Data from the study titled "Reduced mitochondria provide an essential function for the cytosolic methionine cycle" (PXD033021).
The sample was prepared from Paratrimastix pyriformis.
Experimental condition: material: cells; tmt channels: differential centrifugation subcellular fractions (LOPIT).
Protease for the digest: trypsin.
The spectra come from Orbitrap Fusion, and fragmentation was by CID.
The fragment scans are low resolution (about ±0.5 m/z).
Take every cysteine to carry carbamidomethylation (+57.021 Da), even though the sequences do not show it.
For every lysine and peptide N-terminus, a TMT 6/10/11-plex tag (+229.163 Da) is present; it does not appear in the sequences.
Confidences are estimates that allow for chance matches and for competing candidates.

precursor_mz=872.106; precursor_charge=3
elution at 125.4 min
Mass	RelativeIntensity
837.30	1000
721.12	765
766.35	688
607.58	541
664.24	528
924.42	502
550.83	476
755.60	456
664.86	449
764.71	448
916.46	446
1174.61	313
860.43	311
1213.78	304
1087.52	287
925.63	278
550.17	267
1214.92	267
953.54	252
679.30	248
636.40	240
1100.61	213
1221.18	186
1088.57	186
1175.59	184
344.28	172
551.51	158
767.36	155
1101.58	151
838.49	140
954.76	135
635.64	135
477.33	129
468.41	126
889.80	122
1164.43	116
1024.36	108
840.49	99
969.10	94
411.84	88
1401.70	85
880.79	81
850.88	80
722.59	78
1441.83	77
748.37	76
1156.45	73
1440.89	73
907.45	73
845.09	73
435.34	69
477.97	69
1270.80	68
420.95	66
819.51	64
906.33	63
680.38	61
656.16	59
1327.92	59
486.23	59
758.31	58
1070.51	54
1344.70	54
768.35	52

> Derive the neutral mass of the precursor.
2613.296 Da; that is (m/z − 1.00728) times 3.

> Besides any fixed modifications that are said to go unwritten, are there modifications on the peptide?
Yes, specifically oxidation on M20.

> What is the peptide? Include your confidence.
{"NPPSNTLFIGGLSYSASEDM(ox)IR": "99%"}

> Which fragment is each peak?
837.30 is y7 | 721.12 is b12^2 | 766.35 is y6 | 607.58 is b9^2 | 664.24 is b11^2 | 924.42 is y8 | 550.83 is b8^2 | 755.60 is b13-H2O^2 | 764.71 is b13^2 | 1174.61 is y10 | 1213.78 is b9 | 1087.52 is y9 | 550.17 is y4 | 1214.92 is b9+i | 953.54 is b7 | 679.30 is y5 | 1100.61 is b8 | 1088.57 is y9+i | 1175.59 is y10+i | 344.28 is b1 | 767.36 is y6+i | 1101.58 is b8+i | 838.49 is y7+i | 477.33 is b7^2 | 889.80 is b15^2 | 1164.43 is b20^2 | 840.49 is b6 | 1401.70 is y13 | 1441.83 is b12+i | 748.37 is y6-H2O | 1156.45 is y10-H2O | 1440.89 is b12 | 907.45 is y8-NH3 | 435.34 is y3 | 1270.80 is b10 | 819.51 is y7-H2O | 906.33 is y8-H2O | 680.38 is y5+i | 1327.92 is b11 | 1070.51 is y9-NH3 | 1344.70 is y12